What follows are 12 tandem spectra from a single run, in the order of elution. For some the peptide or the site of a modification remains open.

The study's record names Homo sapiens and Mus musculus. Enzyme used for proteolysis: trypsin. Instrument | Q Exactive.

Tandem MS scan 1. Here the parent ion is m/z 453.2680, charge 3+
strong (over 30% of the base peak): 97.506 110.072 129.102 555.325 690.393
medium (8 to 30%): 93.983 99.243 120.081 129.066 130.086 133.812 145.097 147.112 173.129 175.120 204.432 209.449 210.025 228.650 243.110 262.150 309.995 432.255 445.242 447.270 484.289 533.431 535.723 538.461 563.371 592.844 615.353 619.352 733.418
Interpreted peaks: -
First choice: no reliable match
Neutral mass: 1356.782 Da

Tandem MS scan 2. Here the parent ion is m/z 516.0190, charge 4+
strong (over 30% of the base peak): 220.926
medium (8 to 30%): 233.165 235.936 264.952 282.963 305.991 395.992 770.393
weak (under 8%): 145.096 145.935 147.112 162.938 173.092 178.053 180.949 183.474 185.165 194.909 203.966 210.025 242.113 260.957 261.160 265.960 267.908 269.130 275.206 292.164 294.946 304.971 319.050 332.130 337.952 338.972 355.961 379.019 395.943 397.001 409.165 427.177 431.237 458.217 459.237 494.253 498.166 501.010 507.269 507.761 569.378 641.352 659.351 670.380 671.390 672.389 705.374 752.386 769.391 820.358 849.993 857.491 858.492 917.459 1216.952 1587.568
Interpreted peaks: -
First choice: unknown
Neutral mass: 2060.047 Da

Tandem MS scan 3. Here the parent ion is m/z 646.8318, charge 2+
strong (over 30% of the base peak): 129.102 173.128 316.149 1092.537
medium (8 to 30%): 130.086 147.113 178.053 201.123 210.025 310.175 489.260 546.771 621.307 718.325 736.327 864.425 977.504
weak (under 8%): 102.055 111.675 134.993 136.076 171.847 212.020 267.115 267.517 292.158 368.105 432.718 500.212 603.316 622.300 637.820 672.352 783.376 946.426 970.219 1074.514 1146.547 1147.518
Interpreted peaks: -
First choice: not identified
Neutral mass: 1291.649 Da

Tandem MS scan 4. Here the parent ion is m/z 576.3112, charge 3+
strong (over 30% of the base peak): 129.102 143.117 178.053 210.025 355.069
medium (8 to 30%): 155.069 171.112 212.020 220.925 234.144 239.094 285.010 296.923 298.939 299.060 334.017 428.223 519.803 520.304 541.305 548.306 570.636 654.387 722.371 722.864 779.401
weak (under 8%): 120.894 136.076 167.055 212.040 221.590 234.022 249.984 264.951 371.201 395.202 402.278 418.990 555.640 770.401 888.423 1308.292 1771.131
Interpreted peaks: -
First choice: unassigned
Neutral mass: 1725.912 Da

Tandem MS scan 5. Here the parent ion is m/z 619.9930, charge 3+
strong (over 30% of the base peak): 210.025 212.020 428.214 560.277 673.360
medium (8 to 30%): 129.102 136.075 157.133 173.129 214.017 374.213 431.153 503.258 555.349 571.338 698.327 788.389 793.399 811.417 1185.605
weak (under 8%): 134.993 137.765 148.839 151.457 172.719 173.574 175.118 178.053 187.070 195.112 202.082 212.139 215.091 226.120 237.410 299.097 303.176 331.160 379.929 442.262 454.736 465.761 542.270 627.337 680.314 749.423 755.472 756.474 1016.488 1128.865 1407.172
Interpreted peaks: -
First choice: unassigned
Neutral mass: 1856.957 Da

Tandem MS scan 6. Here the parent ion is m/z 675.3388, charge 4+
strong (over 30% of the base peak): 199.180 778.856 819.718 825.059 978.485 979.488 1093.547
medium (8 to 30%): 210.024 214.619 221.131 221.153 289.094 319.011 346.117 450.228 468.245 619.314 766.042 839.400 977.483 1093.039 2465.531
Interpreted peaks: -
First choice: none found
Neutral mass: 2697.326 Da

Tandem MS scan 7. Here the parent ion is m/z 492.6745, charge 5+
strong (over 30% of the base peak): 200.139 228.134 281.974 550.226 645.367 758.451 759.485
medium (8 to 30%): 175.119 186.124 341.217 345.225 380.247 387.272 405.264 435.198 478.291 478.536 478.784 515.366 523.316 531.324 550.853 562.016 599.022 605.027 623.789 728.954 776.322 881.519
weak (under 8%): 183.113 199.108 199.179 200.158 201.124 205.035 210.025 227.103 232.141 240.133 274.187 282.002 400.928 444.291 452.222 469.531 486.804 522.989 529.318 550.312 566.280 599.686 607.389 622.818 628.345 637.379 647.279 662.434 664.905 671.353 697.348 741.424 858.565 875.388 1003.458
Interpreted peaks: -
First choice: unknown
Neutral mass: 2458.336 Da
A peptide near this m/z would explain some peaks: NLLNSVIGR, charge 2, m/z 493.29; its peaks: 175.119 is y1; 228.134 is b2; 232.141 is y2; 341.217 is b3; 345.225 is y3; 444.291 is y4; 531.324 is y5; 645.367 is y6; 758.451 is y7

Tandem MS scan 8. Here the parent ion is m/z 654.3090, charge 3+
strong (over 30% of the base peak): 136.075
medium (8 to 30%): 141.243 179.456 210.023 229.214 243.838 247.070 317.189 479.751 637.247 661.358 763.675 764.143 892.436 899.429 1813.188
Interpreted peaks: -
First choice: not identified
Neutral mass: 1959.905 Da

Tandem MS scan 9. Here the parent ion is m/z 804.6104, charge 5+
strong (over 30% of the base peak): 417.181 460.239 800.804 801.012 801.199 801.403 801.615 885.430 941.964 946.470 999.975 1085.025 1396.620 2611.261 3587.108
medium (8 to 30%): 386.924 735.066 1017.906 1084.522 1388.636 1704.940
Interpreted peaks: -
First choice: no confident match
Neutral mass: 4018.016 Da

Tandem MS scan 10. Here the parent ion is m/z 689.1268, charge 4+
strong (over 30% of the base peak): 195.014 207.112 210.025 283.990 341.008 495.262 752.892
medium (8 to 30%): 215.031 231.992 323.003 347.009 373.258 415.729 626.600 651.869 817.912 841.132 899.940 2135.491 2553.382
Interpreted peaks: -
First choice: no confident match
Neutral mass: 2752.478 Da

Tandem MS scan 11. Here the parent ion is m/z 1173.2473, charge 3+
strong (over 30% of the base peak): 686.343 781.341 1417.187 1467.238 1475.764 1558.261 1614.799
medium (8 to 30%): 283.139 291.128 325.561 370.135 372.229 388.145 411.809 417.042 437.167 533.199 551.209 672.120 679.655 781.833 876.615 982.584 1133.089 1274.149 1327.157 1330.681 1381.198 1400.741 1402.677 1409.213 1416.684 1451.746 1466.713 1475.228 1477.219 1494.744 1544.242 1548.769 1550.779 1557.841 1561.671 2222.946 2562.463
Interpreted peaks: -
First choice: no reliable match
Neutral mass: 3516.720 Da

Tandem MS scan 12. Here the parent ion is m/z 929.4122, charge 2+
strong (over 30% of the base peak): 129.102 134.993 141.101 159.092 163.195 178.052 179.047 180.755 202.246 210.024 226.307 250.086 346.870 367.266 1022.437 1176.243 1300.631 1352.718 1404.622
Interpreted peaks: 179.047 is y1 +C(cam); 250.086 is y2 +A; 1022.437 is y9; 1404.622 is b15-H2O; 159.092 is immonium W
First choice: SGMTTGSTLPVEGGFWAC(cam)
Assignment confidence: weak, 60%
Could also be: another sequence or form - weak, 40%
Neutral mass: 1856.810 Da